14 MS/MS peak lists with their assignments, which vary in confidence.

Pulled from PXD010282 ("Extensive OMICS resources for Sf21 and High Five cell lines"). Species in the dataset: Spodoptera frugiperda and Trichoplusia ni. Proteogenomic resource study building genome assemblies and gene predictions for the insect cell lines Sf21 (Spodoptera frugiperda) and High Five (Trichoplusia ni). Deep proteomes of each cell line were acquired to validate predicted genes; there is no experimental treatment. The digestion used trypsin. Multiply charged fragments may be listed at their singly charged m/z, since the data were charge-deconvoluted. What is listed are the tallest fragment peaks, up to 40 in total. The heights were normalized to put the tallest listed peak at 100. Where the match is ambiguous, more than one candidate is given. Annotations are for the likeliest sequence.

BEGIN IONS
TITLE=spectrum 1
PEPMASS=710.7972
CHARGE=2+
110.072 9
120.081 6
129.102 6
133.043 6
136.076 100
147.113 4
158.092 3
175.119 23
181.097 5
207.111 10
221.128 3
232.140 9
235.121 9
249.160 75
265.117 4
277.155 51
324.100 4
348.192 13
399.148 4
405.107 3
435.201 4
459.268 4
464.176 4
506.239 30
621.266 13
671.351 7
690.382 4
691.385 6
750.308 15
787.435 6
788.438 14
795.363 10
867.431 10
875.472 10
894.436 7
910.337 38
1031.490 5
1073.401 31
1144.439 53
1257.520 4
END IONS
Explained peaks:
* 175.12 = y(1)
* 435.20 = y(3)
* 506.24 = y(4)
* 621.27 = y(5)
* 750.31 = y(6)
* 910.34 = y(7)
* 1073.40 = y(8)
* 1144.44 = y(9)
* 1257.52 = y(10)
* 277.16 = b(2)
* 348.19 = b(3)
* 158.09 = y(1)-NH3
* 249.16 = a(2)
* 324.10 = int. YC[+57.0215]
* 405.11 = int. C[+57.0215]ED
* 133.04 = imm. C(cam)
* 136.08 = imm. Y
Peptide matches: {"YLAYC[+57.0215]EDAMER": 0.99}
Elemental formula: C60H89N15O21S2
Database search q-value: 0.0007
Precursor neutral mass: 1419.580 Da
Peptide ends: one end was not made by the enzyme

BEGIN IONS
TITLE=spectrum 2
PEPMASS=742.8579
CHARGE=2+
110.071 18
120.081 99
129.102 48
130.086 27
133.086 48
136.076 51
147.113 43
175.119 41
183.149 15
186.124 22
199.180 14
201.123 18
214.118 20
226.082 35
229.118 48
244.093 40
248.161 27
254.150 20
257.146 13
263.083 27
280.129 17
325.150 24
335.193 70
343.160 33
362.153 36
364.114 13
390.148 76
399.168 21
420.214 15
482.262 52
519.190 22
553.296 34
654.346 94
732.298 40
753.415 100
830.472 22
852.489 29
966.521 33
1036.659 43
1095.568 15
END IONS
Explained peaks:
* 147.11 = y(1)
* 248.16 = y(2)
* 335.19 = y(3)
* 482.26 = y(4)
* 553.30 = y(5)
* 654.35 = y(6)
* 753.42 = y(7)
* 852.49 = y(8)
* 966.52 = y(9)
* 1095.57 = y(10)
* 390.15 = b(3)
* 519.19 = b(4)
* 732.30 = b(6)
* 129.10 = y(1)-H2O
* 130.09 = y(1)-NH3
* 263.08 = a(2)
* 362.15 = a(3)
* 186.12 = int. NV-CO
* 201.12 = int. VT
* 214.12 = int. NV
* 226.08 = int. EN-H2O
* 229.12 = int. VE
* 244.09 = int. EN
* 325.15 = int. VEN-H2O
* 343.16 = int. VEN
* 120.08 = imm. F
Peptide matches: {"C[+39.9949]FVENVVTAFSTK": 0.70}
Precursor neutral mass: 1483.701 Da

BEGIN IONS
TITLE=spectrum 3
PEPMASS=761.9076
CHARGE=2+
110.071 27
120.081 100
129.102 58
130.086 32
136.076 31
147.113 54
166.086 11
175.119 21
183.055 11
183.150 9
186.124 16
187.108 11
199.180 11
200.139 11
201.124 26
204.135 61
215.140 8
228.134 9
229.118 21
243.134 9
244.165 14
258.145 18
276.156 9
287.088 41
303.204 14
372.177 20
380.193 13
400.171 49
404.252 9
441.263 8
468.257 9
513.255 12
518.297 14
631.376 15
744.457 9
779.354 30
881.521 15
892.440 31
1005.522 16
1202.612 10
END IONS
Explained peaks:
* 147.11 = y(1)
* 204.14 = y(2)
* 303.20 = y(3)
* 404.25 = y(4)
* 518.30 = y(5)
* 631.38 = y(6)
* 744.46 = y(7)
* 881.52 = y(8)
* 441.26 = y(8) 2+
* 287.09 = b(2)
* 400.17 = b(3)
* 513.26 = b(4)
* 779.35 = b(6)
* 892.44 = b(7)
* 1005.52 = b(8)
* 129.10 = y(1)-H2O
* 130.09 = y(1)-NH3
* 186.12 = y(2)-H2O
* 187.11 = y(2)-NH3
* 1202.61 = b(10)-H2O
* 372.18 = a(3)
* 200.14 = int. IN-CO
* 201.12 = int. TV
* 215.14 = int. EI-CO
* 228.13 = int. IN
* 243.13 = int. EI
* 258.15 = int. TVG
* 380.19 = int. LEH
* 110.07 = imm. H
Peptide matches: {"[+27.9949]-EEILEHLINTVGK": 0.90}
Elemental formula: C67H111N17O23
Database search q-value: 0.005
Precursor neutral mass: 1521.801 Da

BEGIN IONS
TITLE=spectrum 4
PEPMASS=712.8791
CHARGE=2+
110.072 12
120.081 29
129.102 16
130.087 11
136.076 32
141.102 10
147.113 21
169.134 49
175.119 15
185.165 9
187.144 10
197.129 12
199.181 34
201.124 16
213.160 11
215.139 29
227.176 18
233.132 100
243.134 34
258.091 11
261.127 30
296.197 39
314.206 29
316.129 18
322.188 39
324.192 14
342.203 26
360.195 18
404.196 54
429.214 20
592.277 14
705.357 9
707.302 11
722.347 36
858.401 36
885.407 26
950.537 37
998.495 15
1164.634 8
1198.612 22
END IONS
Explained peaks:
* 147.11 = y(1)
* 950.54 = y(7)
* 1164.63 = y(9)
* 261.13 = b(2)
* 360.20 = b(3)
* 129.10 = y(1)-H2O
* 130.09 = y(1)-NH3
* 197.13 = b(2)-CH4SO
* 296.20 = b(3)-CH4SO
* 233.13 = a(2)
* 429.21 = int. PW[+31.9898]L
* 592.28 = int. PW[+31.9898]LY
* 705.36 = int. PW[+31.9898]LYL
* 136.08 = imm. Y
Peptide matches: {"M[+15.9949]IVDPW[+31.9898]LYLVK": 0.35}
Precursor neutral mass: 1423.744 Da

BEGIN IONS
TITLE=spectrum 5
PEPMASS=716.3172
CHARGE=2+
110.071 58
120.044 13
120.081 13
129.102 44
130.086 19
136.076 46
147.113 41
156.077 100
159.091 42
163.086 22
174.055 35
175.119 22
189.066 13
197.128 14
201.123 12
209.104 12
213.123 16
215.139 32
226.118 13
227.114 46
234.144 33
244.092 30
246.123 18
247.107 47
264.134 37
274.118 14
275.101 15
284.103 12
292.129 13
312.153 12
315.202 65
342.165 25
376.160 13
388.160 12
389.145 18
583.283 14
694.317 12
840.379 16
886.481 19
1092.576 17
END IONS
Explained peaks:
* 156.08 = y(1)
* 227.11 = y(2)
* 583.28 = y(5)
* 840.38 = y(7)
* 292.13 = b(2)
* 209.10 = y(2)-H2O
* 694.32 = y(6)-NH3
* 274.12 = b(2)-H2O
* 275.10 = b(2)-NH3
* 388.16 = b(3)-H2O
* 389.15 = b(3)-NH3
* 264.13 = a(2)
* 244.09 = int. QD
* 110.07 = imm. H
* 136.08 = imm. Y
* 159.09 = imm. W
Peptide matches: {"QYNWEQDQIAH": 0.99}
Elemental formula: C63H86N18O21
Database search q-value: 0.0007
Precursor neutral mass: 1430.620 Da
Peptide ends: one end was not made by the enzyme

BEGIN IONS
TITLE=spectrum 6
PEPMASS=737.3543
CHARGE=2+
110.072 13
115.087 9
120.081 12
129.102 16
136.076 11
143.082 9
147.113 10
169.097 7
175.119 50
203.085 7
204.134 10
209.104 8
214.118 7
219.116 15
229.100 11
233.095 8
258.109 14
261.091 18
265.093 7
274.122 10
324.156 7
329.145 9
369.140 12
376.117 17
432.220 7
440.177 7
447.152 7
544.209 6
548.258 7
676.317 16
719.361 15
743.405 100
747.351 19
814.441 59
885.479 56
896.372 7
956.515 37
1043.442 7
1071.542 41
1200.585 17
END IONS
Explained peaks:
* 175.12 = y(1)
* 432.22 = y(4)
* 743.41 = y(7)
* 814.44 = y(8)
* 885.48 = y(9)
* 956.52 = y(10)
* 1071.54 = y(11)
* 1200.59 = y(12)
* 143.08 = b(2)
* 274.12 = b(3)
* 115.09 = a(2)
* 169.10 = int. AP
* 203.09 = int. AM
* 214.12 = int. AAA
* 233.10 = int. ME-CO
* 258.11 = int. DAA
* 261.09 = int. ME
* 329.15 = int. DAAA
* 376.12 = int. MED
* 447.15 = int. AMED
Peptide matches: {"AAMEDAAAPTLAADR": 0.99}
Elemental formula: C60H100N18O23S
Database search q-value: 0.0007
Precursor neutral mass: 1472.694 Da
Peptide ends: one end was not made by the enzyme

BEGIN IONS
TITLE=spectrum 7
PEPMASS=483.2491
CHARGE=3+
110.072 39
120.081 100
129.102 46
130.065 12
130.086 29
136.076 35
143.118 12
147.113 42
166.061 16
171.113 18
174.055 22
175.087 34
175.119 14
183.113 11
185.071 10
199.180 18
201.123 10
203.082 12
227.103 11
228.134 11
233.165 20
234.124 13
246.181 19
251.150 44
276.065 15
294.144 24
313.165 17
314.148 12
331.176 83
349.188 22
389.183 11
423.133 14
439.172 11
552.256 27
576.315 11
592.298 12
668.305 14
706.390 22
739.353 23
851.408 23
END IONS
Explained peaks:
* 147.11 = y(1)
* 294.14 = y(2)
* 389.18 = y(7) 2+
* 129.10 = y(1)-H2O
* 130.09 = y(1)-NH3
* 110.07 = imm. H
* 120.08 = imm. F
Peptide matches: {"KVTGPDAGAHFAM[+15.9949]K with an M+2 precursor": 0.30, "KALM[+15.9949]NHESNKMK with an M+1 precursor": 0.10}
Another sequence also explains some of the peaks.
Precursor neutral mass: 1446.725 Da (M+2 peak)

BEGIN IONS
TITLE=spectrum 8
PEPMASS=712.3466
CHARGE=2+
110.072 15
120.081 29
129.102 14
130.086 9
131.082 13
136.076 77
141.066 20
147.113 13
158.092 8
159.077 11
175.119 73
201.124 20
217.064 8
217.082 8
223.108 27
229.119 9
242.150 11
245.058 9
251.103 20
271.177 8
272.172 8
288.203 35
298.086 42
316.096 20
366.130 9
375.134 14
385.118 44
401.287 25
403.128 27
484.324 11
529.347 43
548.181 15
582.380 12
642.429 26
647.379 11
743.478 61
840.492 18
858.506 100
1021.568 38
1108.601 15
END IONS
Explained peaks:
* 175.12 = y(1)
* 288.20 = y(2)
* 401.29 = y(3)
* 529.35 = y(4)
* 642.43 = y(5)
* 743.48 = y(6)
* 858.51 = y(7)
* 1021.57 = y(8)
* 1108.60 = y(9)
* 245.06 = b(2)
* 316.10 = b(3)
* 403.13 = b(4)
* 158.09 = y(1)-NH3
* 271.18 = y(2)-NH3
* 840.49 = y(7)-H2O
* 298.09 = b(3)-H2O
* 385.12 = b(4)-H2O
* 548.18 = b(5)-H2O
* 217.06 = a(2)
* 375.13 = a(4)
* 131.08 = int. AS-CO
* 141.07 = int. AS-H2O
* 159.08 = int. AS
* 217.08 = int. DT
* 223.11 = int. SY-CO
* 242.15 = int. IQ
* 251.10 = int. SY
* 366.13 = int. SYD
* 136.08 = imm. Y
Peptide matches: {"C[+39.9949]TASYDTIQIIR": 0.75}
Precursor neutral mass: 1422.679 Da

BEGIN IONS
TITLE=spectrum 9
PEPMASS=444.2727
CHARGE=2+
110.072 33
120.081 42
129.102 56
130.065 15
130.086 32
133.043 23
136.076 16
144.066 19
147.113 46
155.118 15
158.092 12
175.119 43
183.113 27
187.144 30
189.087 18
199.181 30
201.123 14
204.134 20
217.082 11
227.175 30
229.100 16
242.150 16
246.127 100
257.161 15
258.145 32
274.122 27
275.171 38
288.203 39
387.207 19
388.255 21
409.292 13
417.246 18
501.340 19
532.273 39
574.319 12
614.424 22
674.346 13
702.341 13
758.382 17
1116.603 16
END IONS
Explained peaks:
* 147.11 = y(1)
* 275.17 = y(2)
* 388.26 = y(3)
* 501.34 = y(4)
* 614.42 = y(5)
* 274.12 = b(2)
* 387.21 = b(3)
* 129.10 = y(1)-H2O
* 130.09 = y(1)-NH3
* 257.16 = y(2)-H2O
* 258.15 = y(2)-NH3
* 133.04 = a(1)
* 246.13 = a(2)
Peptide matches: {"C[+57.0215]LILLQK": 0.99}
Elemental formula: C40H74N10O10S
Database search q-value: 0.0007
Precursor neutral mass: 886.531 Da
Peptide ends: one end was not made by the enzyme

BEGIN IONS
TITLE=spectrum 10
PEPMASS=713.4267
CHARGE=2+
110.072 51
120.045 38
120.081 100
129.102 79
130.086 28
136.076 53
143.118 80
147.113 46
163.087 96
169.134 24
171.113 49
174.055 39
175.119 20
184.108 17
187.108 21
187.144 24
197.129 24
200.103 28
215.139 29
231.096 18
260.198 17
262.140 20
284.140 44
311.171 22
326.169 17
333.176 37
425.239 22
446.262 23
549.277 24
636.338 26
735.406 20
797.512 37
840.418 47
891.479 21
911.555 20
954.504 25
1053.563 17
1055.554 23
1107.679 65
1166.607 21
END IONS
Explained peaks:
* 147.11 = y(1)
* 260.20 = y(2)
* 797.51 = y(7)
* 911.56 = y(8)
* 1107.68 = y(10)
* 954.50 = b(8)
* 1053.56 = b(9)
* 129.10 = y(1)-H2O
* 130.09 = y(1)-NH3
Peptide matches: {"KW[+3.9949]PVNPLDVIIK": 0.85}
Elemental formula: C68H112N16O17
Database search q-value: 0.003
Precursor neutral mass: 1424.839 Da

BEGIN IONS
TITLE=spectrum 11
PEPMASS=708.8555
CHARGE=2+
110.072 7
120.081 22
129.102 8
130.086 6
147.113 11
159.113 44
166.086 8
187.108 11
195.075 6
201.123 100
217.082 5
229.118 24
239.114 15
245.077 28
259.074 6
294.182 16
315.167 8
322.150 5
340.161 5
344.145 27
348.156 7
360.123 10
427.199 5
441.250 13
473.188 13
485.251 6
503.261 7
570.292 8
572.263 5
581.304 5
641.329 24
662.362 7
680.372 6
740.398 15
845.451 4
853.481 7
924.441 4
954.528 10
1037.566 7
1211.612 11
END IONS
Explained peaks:
* 166.09 = y(1)
* 503.26 = y(4)
* 845.45 = y(7)
* 229.12 = b(2)
* 344.15 = b(3)
* 473.19 = b(4)
* 485.25 = y(4)-H2O
* 201.12 = a(2)
* 217.08 = int. DE-CO
* 239.11 = int. TH
* 245.08 = int. DE
* 322.15 = int. THT-H2O
* 340.16 = int. THT
* 110.07 = imm. H
* 120.08 = imm. F
Peptide matches: {"DIDEVLQTHTVF": 0.99}
Elemental formula: C63H97N15O22
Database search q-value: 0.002
Precursor neutral mass: 1415.696 Da
Peptide ends: one end was not made by the enzyme

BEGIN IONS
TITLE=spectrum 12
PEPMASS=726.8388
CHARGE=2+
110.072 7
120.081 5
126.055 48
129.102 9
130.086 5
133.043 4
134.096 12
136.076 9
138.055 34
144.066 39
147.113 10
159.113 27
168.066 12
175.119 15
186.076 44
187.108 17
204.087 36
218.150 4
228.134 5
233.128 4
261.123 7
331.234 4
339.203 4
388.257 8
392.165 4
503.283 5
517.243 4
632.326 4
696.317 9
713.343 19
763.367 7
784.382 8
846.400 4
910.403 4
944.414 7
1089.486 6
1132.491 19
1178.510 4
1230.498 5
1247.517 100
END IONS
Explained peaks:
* 147.11 = y(1)
* 331.23 = y(3)
* 388.26 = y(4)
* 503.28 = y(5)
* 632.33 = y(6)
* 763.37 = y(7)
* 910.40 = y(8)
* 187.11 = b(2)
* 129.10 = y(1)-H2O
* 130.09 = y(1)-NH3
* 846.40 = y(8)-CH4SO
* 1089.49 = y(10)-CH4SO
* 159.11 = a(2)
Peptide matches: {"SVLNEM[+15.9949]MEDGALK": 0.98}
Elemental formula: C59H101N15O23S2
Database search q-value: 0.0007
Precursor neutral mass: 1451.663 Da

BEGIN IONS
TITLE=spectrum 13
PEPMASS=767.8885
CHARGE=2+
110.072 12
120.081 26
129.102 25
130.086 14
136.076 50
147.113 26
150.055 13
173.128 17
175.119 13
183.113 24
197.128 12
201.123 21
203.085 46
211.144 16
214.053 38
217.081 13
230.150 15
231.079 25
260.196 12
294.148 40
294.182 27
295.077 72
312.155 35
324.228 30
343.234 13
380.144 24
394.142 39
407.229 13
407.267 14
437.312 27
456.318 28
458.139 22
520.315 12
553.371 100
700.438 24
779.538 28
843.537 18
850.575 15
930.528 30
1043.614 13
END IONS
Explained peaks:
* 147.11 = y(1)
* 294.15 = y(2)
* 407.23 = y(3)
* 520.32 = y(4)
* 843.54 = y(7)
* 295.08 = b(2)
* 458.14 = b(3)
* 129.10 = y(1)-H2O
* 130.09 = y(1)-NH3
* 230.15 = y(2)-CH4SO
* 343.23 = y(3)-CH4SO
* 456.32 = y(4)-CH4SO
* 779.54 = y(7)-CH4SO
* 850.58 = y(8)-CH4SO
* 324.23 = int. PLL
* 437.31 = int. PLLL
* 136.08 = imm. Y
Peptide matches: {"MM[+31.9898]YYAPLLLIM[+15.9949]K": 0.45, "M[+31.9898]MYYAPLLLIM[+15.9949]K": 0.45}
Same sequence; the site is what is uncertain.
Precursor neutral mass: 1533.762 Da

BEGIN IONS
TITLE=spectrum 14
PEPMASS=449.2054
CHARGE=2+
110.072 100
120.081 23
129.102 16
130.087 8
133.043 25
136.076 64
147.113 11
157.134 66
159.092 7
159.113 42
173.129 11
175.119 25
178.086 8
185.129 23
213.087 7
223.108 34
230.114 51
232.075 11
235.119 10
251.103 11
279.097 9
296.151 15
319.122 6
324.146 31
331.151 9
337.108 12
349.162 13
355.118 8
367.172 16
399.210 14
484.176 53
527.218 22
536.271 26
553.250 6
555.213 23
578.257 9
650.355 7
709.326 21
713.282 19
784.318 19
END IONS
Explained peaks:
* 230.11 = y(2)
* 367.17 = y(3)
* 553.25 = y(4)
* 713.28 = y(5)
* 784.32 = y(6)
* 185.13 = b(2)
* 213.09 = y(2)-NH3
* 349.16 = y(3)-H2O
* 157.13 = a(2)
* 484.18 = int. C[+57.0215]WH
* 555.21 = int. AC[+57.0215]WH
* 110.07 = imm. H
* 133.04 = imm. C(cam)
* 159.09 = imm. W
Peptide matches: {"LAC[+57.0215]WHPN": 0.99}
Elemental formula: C40H56N12O10S
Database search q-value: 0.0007
Precursor neutral mass: 896.396 Da
Peptide ends: one end was not made by the enzyme